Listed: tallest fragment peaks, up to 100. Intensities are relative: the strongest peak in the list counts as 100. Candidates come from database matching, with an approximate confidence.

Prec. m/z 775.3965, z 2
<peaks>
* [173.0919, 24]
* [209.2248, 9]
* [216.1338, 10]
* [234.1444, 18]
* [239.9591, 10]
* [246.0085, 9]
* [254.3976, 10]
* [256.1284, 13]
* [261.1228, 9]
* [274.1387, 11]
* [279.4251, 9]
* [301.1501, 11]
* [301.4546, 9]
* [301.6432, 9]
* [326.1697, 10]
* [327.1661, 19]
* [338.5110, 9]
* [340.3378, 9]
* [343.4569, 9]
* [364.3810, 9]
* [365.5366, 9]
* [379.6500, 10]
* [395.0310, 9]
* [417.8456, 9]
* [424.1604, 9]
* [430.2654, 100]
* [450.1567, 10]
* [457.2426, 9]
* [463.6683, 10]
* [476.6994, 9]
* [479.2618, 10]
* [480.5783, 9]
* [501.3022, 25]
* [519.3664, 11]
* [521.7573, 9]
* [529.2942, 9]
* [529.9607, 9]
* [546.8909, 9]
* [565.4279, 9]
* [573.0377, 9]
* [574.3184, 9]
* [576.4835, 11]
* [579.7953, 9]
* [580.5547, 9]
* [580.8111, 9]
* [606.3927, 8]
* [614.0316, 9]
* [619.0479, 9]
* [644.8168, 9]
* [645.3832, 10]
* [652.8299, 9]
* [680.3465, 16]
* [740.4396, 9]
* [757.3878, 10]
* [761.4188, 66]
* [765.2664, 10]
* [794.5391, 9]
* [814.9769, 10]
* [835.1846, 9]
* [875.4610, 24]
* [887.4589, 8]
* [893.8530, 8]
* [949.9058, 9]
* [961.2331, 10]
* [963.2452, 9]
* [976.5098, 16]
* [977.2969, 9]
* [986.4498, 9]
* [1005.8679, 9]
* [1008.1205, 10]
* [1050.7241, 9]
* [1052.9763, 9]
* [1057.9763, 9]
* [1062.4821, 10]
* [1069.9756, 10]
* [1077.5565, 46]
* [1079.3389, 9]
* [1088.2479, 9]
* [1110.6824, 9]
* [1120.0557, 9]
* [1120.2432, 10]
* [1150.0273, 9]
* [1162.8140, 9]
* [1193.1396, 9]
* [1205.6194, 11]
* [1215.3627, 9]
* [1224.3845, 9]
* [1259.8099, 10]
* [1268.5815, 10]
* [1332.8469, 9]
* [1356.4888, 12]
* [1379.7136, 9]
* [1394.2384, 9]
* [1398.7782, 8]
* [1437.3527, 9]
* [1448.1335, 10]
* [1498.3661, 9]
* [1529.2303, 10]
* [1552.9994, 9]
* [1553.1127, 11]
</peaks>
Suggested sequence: TATAQTTNPYAPVSK
Match probability: 99%
Chemical formula: C67H108N18O24
Calculated mass: 1548.7784 Da
Error: +0.0 ppm
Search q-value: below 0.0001
Protein match: Uncharacterized protein (CHLRE_17g705000v5, A8IPQ9)
Neutral mass: 1548.778 Da
Order not fixed by the main ion series: T1-A2, P9-Y10, P12-V13, S14-K15
Peaks accounted for: 234.1444 is y2, 430.2654 is y4, 501.3022 is y5, 761.4188 is y7, 875.4610 is y8, 976.5098 is y9, 1077.5565 is y10, 1205.6194 is y11, 173.0919 is b2, 274.1387 is b3, 216.1338 is y2-H2O, 680.3465 is y13-H2O^2, 256.1284 is b3-H2O, 327.1661 is b4-H2O, 301.1501 is internal-TAQ

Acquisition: The sample was obtained from Chlamydomonas reinhardtii. Recorded for this sample: material: soluble secretome of mating gametes; extract: SDS-PAGE gel slice, tryptic digest. Digestion enzyme: trypsin. The mass spectrometer used for acquisition was Orbitrap Fusion.